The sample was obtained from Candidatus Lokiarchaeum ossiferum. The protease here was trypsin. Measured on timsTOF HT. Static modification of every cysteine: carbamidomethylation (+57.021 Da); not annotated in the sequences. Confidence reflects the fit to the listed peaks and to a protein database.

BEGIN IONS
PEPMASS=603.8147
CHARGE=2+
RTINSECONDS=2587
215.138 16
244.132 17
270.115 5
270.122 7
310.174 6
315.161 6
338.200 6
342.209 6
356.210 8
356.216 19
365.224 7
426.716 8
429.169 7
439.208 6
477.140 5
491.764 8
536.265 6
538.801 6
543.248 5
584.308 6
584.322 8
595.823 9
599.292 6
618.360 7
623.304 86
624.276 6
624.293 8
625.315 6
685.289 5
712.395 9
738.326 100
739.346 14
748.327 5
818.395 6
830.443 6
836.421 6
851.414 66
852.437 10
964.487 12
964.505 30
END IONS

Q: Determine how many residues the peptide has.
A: It has 10 residues.

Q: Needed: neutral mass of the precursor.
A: Neutral mass: 1205.615 Da; formula: (m/z − 1.00728) × 2.

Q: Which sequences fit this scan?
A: ELILDPSEYK
Confidence: secure, 99%

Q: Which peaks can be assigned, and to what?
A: 215.138 -> a2, 310.174 -> y2, 338.200 -> b3-H2O, 356.216 -> b3, 439.208 -> y3, 584.322 -> b5, 623.304 -> y5, 738.326 -> y6, 851.414 -> y7, 964.505 -> y8

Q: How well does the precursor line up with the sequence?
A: The error is -2.6 ppm relative to the theoretical m/z of 603.8163.

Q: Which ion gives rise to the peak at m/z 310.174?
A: m/z 310.174: y2, the last 2 residues (YK), charge 1+.